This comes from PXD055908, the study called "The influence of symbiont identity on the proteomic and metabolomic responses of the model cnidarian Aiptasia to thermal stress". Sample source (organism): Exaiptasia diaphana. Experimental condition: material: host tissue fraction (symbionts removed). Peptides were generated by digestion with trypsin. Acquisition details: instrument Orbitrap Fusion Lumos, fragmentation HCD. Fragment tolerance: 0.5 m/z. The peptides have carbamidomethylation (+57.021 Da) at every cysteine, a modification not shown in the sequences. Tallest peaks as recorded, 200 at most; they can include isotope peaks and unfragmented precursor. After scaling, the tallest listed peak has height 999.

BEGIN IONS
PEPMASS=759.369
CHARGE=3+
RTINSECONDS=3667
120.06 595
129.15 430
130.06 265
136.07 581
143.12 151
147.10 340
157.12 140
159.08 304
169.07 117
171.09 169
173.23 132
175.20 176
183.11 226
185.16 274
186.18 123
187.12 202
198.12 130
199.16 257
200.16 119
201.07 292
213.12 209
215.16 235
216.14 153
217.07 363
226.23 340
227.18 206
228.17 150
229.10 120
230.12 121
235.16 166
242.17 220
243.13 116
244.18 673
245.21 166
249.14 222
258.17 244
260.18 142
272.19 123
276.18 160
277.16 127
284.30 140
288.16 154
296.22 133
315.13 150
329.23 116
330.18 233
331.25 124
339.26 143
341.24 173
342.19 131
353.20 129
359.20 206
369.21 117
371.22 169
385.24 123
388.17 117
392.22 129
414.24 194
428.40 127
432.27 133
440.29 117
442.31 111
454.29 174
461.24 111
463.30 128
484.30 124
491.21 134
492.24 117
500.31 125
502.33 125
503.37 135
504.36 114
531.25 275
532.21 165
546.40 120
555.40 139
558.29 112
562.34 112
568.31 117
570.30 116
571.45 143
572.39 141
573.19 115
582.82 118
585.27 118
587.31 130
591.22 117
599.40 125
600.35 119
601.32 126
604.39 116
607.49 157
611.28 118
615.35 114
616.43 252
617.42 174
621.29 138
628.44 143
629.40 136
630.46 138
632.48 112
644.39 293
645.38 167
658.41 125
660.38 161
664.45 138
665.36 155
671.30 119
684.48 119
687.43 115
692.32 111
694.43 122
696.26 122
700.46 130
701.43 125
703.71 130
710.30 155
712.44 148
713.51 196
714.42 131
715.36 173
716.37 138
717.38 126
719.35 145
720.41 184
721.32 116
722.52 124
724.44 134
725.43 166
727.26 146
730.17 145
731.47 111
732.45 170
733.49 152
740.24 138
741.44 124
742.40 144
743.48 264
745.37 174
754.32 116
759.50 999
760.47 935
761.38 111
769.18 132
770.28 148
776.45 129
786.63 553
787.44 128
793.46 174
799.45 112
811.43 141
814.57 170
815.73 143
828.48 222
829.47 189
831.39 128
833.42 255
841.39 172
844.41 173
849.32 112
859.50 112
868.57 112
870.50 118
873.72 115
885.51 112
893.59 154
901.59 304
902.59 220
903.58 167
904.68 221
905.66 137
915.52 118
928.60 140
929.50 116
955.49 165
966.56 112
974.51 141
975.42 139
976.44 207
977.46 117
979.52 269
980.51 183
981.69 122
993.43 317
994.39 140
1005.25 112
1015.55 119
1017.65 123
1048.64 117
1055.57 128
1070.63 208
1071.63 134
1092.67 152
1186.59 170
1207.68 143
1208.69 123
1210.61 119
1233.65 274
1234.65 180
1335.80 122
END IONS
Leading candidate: INGDTDIEGPESFSAVITADPK
Certainty: 0.99
Modifications: none; Formula: C98H154N24O38; Monoisotopic mass: 2275.0856 Da; Share of listed intensity explained: 15%; Bonds covered: 11 of 21; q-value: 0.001; Residues the ladder does not order: I1-D6, I7-E11, T18-A19
Labelled peaks: y1 +K (147.10) | y2 +P (244.18) | y3 +D (359.20) | y5 +TA (531.25) | y6 +I (644.39) | y7 +V (743.48) | y8 +A (814.57) | y9 +S (901.59) | y10 +F (1048.64) | y11^2 +S (568.31) | b6 (616.43) | b11^2 (571.45) | y1-H2O (129.15) | y2-H2O (226.23) | y3-H2O (341.24) | y7-H2O (725.43) | b8-NH3 (841.39) | imm(F) (120.06) | y9 isotope (902.59)